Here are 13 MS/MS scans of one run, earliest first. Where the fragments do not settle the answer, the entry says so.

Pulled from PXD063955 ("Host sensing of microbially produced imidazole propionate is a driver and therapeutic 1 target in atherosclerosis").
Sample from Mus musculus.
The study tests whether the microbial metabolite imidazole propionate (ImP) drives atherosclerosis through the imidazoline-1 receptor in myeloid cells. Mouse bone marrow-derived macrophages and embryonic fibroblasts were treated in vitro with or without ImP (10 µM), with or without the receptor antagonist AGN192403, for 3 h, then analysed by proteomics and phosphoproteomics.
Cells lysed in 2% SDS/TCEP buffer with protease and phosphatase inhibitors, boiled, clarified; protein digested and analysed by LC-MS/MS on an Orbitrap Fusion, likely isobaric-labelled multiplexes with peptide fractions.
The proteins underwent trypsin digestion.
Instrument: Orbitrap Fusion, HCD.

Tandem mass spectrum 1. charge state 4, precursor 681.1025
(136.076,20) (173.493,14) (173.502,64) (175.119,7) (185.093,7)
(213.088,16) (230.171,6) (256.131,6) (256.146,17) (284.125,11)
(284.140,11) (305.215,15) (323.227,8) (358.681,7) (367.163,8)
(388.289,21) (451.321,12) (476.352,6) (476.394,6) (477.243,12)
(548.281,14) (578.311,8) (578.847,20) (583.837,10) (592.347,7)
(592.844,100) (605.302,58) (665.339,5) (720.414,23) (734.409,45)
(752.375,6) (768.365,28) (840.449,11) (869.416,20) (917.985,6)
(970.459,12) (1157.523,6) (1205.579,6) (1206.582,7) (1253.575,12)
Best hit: [TMTpro]-GSESSK[TMTpro]PWPDATTYGAGSASR picked at isotope +1
Estimated probability: 0.99
Other contenders: none
Theoretical neutral mass: 2719.3699 Da
Explained intensity: 67%
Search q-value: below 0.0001
Order not fixed by the main ion series: G1-E3, P7-W8, P9-D10, G17-S20
Ion assignments: 136.076 imm(Y) | 175.119 y1 | 185.093 int PD-CO | 213.088 int PD | 256.146 int PW-CO | 284.125 int PDA | 284.140 int PW | 305.215 intact tag | 477.243 y5 | 548.281 y6 | 578.311 b3 | 583.837 b6-H2O(2+) | 592.844 b6(2+) | 605.302 y7 | 665.339 b4 | 734.409 b8(2+) | 752.375 b5 | 768.365 y8 | 840.449 b10(2+) | 869.416 y9 | 917.985 b12-NH3(2+) | 970.459 y10 | 1253.575 y13

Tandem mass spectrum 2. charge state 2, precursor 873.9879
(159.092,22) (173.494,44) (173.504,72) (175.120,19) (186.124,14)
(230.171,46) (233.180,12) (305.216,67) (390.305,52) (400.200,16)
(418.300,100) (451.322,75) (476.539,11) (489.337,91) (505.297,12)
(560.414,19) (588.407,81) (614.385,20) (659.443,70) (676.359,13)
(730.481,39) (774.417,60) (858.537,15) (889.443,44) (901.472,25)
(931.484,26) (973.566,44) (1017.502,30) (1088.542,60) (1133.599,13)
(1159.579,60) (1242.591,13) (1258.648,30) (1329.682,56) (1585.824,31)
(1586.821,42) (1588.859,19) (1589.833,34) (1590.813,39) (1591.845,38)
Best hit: [TMTpro]-IAVAAQN[Deamidated]C[Carbamidomethyl]YK[TMTpro]
Estimated probability: 0.99
Other contenders: none
Theoretical neutral mass: 1745.9631 Da
Explained intensity: 65%
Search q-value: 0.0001
Order not fixed by the main ion series: none
Ion assignments: 305.216 intact tag | 390.305 a1 | 418.300 b1 | 451.322 y1 | 489.337 b2 | 560.414 a3 | 588.407 b3 | 614.385 y2 | 659.443 b4 | 730.481 b5 | 774.417 y3 | 858.537 b6 | 889.443 y4 | 973.566 b7 | 1017.502 y5 | 1088.542 y6 | 1133.599 b8 | 1159.579 y7 | 1258.648 y8 | 1329.682 y9

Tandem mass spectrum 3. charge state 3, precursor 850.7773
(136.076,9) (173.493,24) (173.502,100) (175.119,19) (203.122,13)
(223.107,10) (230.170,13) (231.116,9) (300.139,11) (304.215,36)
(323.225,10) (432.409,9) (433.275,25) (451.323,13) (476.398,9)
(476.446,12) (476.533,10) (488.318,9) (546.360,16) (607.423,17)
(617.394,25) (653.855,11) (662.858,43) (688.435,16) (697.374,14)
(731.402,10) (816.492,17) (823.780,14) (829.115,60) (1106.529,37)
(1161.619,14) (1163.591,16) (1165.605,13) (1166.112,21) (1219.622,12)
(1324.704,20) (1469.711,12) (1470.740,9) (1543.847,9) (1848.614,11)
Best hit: [TMTpro]-QLAAQFM[Oxidation]N[Deamidated]GSLSEEDK[TMTpro]R picked at isotope +1
Estimated probability: 0.90
Other contenders: none
Theoretical neutral mass: 2548.3088 Da
Explained intensity: 42%
Order not fixed by the main ion series: F6-N8, G9-D15
Ion assignments: 175.119 y1 | 304.215 y2(2+) | 433.275 b1 | 546.360 b2 | 607.423 y2 | 617.394 b3 | 653.855 y9-H2O(2+) | 662.858 y9(2+) | 688.435 b4 | 816.492 b5 | 829.115 p-CH4SO(3+) | 1161.619 b8-CH4SO | 1324.704 y9

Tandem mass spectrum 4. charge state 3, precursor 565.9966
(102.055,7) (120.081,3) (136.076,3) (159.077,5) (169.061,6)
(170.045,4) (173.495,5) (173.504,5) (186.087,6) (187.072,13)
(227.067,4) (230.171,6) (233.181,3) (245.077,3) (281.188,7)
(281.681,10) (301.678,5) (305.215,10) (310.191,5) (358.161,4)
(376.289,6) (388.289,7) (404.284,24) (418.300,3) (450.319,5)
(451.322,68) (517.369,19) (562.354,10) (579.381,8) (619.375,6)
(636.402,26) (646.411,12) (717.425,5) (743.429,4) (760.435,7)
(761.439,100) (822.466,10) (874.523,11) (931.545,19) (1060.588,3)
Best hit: [TMTpro]-VLEDLGEGQK[TMTpro]
Estimated probability: 0.99
Other contenders: none
Theoretical neutral mass: 1694.9700 Da
Explained intensity: 85%
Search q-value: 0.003
Order not fixed by the main ion series: none
Ion assignments: 102.055 imm(E) | 159.077 int GE-CO | 169.061 int GE-H2O | 186.087 int GQ | 187.072 int GE | 227.067 int ED-H2O | 245.077 int ED | 281.681 y2-NH3(2+) | 305.215 intact tag | 310.191 y3-NH3(2+) | 358.161 int LED | 376.289 a1 | 404.284 b1 | 451.322 y1 | 517.369 b2 | 562.354 y2-NH3 | 579.381 y2 | 619.375 y3-NH3 | 636.402 y3 | 646.411 b3 | 743.429 b4-H2O | 761.439 b4 | 822.466 y5 | 874.523 b5 | 931.545 b6 | 1060.588 b7

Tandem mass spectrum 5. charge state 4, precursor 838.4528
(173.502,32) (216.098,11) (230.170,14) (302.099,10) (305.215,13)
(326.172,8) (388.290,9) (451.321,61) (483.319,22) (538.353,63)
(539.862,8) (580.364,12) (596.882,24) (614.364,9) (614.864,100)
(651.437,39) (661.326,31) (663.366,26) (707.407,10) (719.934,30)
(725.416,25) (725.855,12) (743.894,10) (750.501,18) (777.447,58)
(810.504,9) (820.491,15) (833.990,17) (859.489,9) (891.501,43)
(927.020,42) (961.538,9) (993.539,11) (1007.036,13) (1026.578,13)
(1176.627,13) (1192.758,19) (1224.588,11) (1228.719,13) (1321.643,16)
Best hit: [TMTpro]-K[TMTpro]YEAQPLDLDAC[Carbamidomethyl]SQDEGAVISK[TMTpro] picked at isotope +1
Estimated probability: 0.98
Other contenders: none
Theoretical neutral mass: 3348.7693 Da
Explained intensity: 59%
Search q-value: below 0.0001
Order not fixed by the main ion series: K1-Q5, P6-L7, S13-A18
Ion assignments: 216.098 int SQ | 302.099 int DEG | 305.215 intact tag | 326.172 int PLD | 451.321 y1 | 538.353 y2 | 614.864 b5(2+) | 651.437 y3 | 719.934 b7(2+) | 750.501 y4 | 777.447 b8(2+) | 833.990 b9(2+) | 891.501 b10(2+) | 927.020 b11(2+) | 1007.036 b12(2+) | 1228.719 b5

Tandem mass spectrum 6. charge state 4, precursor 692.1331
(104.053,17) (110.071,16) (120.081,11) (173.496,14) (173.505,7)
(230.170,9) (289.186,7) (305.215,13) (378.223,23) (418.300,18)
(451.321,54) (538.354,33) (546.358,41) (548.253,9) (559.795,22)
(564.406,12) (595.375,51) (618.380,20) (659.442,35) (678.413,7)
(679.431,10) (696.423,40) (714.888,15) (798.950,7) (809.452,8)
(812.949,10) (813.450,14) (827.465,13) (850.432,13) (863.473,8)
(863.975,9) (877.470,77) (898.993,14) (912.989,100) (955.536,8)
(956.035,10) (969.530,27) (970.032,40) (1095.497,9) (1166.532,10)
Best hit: [TMTpro]-LQIPEEEREPVEAIMTGSK[TMTpro] picked at isotope +1
Estimated probability: 0.99
Other contenders: none
Theoretical neutral mass: 2763.4974 Da
Explained intensity: 72%
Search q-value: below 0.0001
Order not fixed by the main ion series: P4-E9, P10-V11
Ion assignments: 104.053 imm(M) | 289.186 y3-H2O(2+) | 305.215 intact tag | 418.300 b1 | 451.321 y1 | 538.354 y2 | 546.358 b2 | 595.375 y3 | 659.442 b3 | 678.413 y4-H2O | 696.423 y4 | 714.888 b9(2+) | 809.452 y5-H2O | 812.949 b11(2+) | 813.450 b11(2+) M+1 | 827.465 y5 | 877.470 b12(2+) | 912.989 b13(2+) | 969.530 b14(2+) | 970.032 b14(2+) M+1

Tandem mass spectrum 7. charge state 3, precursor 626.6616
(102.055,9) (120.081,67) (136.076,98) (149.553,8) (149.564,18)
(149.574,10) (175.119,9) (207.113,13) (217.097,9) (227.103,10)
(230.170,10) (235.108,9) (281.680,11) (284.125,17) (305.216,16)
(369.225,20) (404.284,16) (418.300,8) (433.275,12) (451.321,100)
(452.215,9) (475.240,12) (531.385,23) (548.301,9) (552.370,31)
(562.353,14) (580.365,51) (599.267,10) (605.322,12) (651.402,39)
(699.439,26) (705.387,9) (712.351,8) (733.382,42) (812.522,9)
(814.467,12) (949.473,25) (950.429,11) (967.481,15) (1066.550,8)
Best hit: [TMTpro]-AGQSVYSFLATEGSR picked at isotope +1
Estimated probability: 0.30
Other contenders: none
Ion assignments: 102.055 imm(E) | 120.081 imm(F) | 136.076 imm(Y) | 175.119 y1 | 305.216 intact tag | 433.275 b2 | 475.240 y9-H2O(2+) | 733.382 y7 | 949.473 y9-H2O | 967.481 y9

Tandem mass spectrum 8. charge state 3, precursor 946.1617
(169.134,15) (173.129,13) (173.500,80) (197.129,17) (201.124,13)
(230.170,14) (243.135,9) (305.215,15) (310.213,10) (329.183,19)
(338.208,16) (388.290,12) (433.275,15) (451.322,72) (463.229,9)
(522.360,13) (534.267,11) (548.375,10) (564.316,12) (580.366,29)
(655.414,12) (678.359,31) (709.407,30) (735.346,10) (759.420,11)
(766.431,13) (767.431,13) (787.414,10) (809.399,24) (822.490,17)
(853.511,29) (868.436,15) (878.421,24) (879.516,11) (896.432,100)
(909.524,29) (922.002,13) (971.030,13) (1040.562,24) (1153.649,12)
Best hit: [TMTpro]-QMNMSPPPGNAGPVIMSLEEK[TMTpro] picked at isotope +1
Estimated probability: 0.98
Other contenders: none
Theoretical neutral mass: 2834.4626 Da
Explained intensity: 66%
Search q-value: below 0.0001
Order not fixed by the main ion series: P7-V14
Ion assignments: 169.134 int PV-CO | 173.129 int SL-CO | 197.129 int PV | 201.124 int SL | 243.135 int LE | 305.215 intact tag | 310.213 int PVI | 433.275 b1 | 451.322 y1 | 463.229 int PPPGN | 534.267 int PPPGNA | 564.316 b2 | 580.366 y2 | 678.359 b3 | 709.407 y3 | 809.399 b4 | 822.490 y4 | 868.436 a5 | 878.421 b5-H2O | 896.432 b5 | 909.524 y5 | 922.002 y15(2+) | 1040.562 y6 | 1153.649 y7

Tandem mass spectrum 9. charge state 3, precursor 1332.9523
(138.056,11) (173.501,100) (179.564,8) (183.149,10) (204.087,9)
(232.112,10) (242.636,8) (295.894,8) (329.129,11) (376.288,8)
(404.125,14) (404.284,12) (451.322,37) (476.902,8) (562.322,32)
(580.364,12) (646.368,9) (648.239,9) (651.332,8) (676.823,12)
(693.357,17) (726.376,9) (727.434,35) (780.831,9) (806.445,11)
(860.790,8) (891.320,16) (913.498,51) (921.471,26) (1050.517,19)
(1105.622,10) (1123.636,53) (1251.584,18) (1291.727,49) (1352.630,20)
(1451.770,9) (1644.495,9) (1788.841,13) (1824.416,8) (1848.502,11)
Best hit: [TMTpro]-VC[Carbamidomethyl]ELDESNTPM[Oxidation]C[Carbamidomethyl]VC[Carbamidomethyl]QDPTSC[Carbamidomethyl]PAPIGEFEK[TMTpro] picked at isotope +2
Estimated probability: 0.85
Other contenders: [TMTpro]-VC[Carbamidomethyl]ELDESNTP[Oxidation]MC[Carbamidomethyl]VC[Carbamidomethyl]QDPTSC[Carbamidomethyl]PAPIGEFEK[TMTpro] picked at isotope +2 (confidence 0.05); [TMTpro]-VC[Carbamidomethyl]ELDESNTPMC[Carbamidomethyl]VC[Carbamidomethyl]QDP[Oxidation]TSC[Carbamidomethyl]PAPIGEFEK[TMTpro] picked at isotope +2 (confidence 0.05)
Theoretical neutral mass: 3993.8060 Da
Explained intensity: 63%
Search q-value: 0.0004
Order not fixed by the main ion series: C2-E3, S7-N8, P10-S19, P21-A22, P23-I24, G25-E26
Ion assignments (top candidate): 329.129 int C[Carbamidomethyl]PA | 376.288 a1 | 404.125 int C[Carbamidomethyl]QD | 404.284 b1 | 451.322 y1 | 562.322 y7(2+) | 580.364 y2 | 646.368 y9(2+) | 693.357 b3 | 726.376 y10(2+) | 727.434 y3 | 806.445 b4 | 913.498 y5 | 921.471 b5 | 1050.517 b6 | 1105.622 y7-H2O | 1123.636 y7 | 1251.584 b8 | 1291.727 y9 | 1352.630 b9 | 1451.770 y10

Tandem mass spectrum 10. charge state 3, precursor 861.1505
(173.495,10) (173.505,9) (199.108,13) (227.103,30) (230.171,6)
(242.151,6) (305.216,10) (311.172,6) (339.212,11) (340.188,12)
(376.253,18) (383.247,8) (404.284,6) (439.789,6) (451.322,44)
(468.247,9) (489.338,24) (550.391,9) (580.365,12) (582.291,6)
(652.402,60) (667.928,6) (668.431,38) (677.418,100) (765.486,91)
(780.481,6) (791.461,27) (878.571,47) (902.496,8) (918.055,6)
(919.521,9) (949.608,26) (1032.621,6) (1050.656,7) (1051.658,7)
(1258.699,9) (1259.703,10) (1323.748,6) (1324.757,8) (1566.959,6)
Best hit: [TMTpro]-ALYLIATN[Deamidated]GTPELQNPEK[TMTpro]
Estimated probability: 0.95
Other contenders: none
Theoretical neutral mass: 2580.4296 Da
Explained intensity: 83%
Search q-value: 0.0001
Order not fixed by the main ion series: N8-T10, P11-L13
Ion assignments: 199.108 int TP | 227.103 int PE | 242.151 int LQ | 305.216 intact tag | 339.212 y3(2+) | 340.188 int PEL | 376.253 b1 | 451.322 y1 | 468.247 int PELQ | 489.338 b2 | 580.365 y2 | 582.291 int PELQN | 652.402 b3 | 677.418 y3 | 765.486 b4 | 791.461 y4 | 878.571 b5 | 902.496 y5-NH3 | 919.521 y5 | 949.608 b6 | 1050.656 b7 | 1051.658 b7 M+1 | 1258.699 y8 | 1259.703 y8 M+1 | 1323.748 b10 | 1324.757 b10 M+1

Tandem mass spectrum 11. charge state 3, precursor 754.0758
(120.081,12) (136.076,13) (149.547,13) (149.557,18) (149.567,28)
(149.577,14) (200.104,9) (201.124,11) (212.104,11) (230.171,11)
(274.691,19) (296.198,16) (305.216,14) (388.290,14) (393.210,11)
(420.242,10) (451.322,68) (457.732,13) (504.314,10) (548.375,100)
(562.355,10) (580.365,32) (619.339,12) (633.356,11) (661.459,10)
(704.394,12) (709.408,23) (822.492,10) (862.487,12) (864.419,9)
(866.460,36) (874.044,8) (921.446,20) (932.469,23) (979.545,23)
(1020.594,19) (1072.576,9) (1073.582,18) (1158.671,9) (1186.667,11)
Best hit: [TMTpro]-DFADILMEPTLEEK[TMTpro] picked at isotope +1
Estimated probability: 0.99
Other contenders: none
Theoretical neutral mass: 2258.2001 Da
Explained intensity: 35%
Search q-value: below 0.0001
Order not fixed by the main ion series: F2-I5, M7-E8, P9-T10
Ion assignments: 120.081 imm(F) | 305.216 intact tag | 420.242 b1 | 451.322 y1 | 562.355 y2-H2O | 580.365 y2 | 709.408 y3 | 822.492 y4 | 866.460 b5 | 979.545 b6 | 1020.594 y6

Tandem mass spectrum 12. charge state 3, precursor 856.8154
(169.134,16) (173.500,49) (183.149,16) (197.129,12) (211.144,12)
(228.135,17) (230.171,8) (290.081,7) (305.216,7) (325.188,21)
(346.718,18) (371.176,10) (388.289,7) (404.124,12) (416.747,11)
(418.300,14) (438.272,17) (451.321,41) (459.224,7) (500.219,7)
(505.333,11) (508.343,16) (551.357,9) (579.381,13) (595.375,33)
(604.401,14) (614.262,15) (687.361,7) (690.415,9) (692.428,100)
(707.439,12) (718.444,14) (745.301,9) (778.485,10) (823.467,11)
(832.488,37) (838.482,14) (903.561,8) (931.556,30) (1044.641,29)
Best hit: LNLPINIIGLAPLC[Carbamidomethyl]ENMPSGK[TMTpro]
Estimated probability: 0.90
Other contenders: none
Theoretical neutral mass: 2567.4140 Da
Explained intensity: 63%
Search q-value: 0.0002
Order not fixed by the main ion series: L1-N2, L3-P4, N6-I7, I8-N16
Ion assignments: 183.149 int LP-CO | 211.144 int LP | 228.135 b2 | 290.081 int C[Carbamidomethyl]E | 305.216 intact tag | 325.188 int NLP | 346.718 y4(2+) | 371.176 int PLC[Carbamidomethyl] | 404.124 int C[Carbamidomethyl]EN | 438.272 b4 | 451.321 y1 | 500.219 int PLC[Carbamidomethyl]E | 508.343 y2 | 551.357 b5 | 595.375 y3 | 614.262 int PLC[Carbamidomethyl]EN | 692.428 y4 | 745.301 int PLC[Carbamidomethyl]ENM | 778.485 b7 | 823.467 y5 | 931.556 b9-NH3 | 1044.641 b10-NH3

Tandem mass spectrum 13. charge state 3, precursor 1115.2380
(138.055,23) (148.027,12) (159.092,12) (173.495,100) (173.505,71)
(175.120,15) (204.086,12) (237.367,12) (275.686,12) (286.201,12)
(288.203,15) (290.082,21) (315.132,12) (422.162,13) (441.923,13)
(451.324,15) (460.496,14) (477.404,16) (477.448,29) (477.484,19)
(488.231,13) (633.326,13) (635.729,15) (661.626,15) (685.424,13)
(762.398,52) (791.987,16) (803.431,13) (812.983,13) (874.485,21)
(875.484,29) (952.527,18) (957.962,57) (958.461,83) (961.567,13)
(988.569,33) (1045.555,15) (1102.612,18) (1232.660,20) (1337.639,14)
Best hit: [TMTpro]-LDNDILNEPVPPEMSEQALEAVSEELR picked at isotope +2
Estimated probability: 0.90
Other contenders: none
Theoretical neutral mass: 3340.6669 Da
Explained intensity: 37%
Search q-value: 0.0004
Order not fixed by the main ion series: L1-D4, E8-V10, P11-A18, L19-E20, A21-V22, S23-E25
Ion assignments: 175.120 y1 | 288.203 y2 | 633.326 y5 | 762.398 b4 | 803.431 y7 | 875.484 b5 | 957.962 y17(2+) | 958.461 y17(2+) M+1 | 988.569 b6 | 1045.555 y9 | 1102.612 b7